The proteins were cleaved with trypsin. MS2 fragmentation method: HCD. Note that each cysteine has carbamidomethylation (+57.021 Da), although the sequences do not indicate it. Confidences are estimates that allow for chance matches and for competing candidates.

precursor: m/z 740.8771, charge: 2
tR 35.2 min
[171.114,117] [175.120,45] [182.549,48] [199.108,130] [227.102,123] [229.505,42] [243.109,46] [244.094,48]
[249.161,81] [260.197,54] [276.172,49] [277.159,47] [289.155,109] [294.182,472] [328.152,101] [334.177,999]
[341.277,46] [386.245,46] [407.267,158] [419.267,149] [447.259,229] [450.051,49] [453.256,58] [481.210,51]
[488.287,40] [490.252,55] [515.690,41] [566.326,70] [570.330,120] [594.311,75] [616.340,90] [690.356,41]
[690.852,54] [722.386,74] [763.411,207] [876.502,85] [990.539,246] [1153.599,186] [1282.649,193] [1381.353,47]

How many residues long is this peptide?
A total of 12 residues.

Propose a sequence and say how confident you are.
  TPEYNLFQEALR (confidence 0.99)

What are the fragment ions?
{"y1": 175.120, "y4": 488.287, "y5": 616.340, "y6": 763.411, "y7": 876.502, "y8": 990.539, "y9": 1153.599, "y10": 1282.649, "y11 2+": 690.356, "b2": 199.108, "b3": 328.152, "a2": 171.114, "y11 2+ iso1": 690.852}

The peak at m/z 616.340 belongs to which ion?
m/z 616.340 corresponds to y5, i.e. the last 5 residues (QEALR), charge 1+.

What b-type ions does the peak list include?
b2 and b3.

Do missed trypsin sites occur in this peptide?
Zero.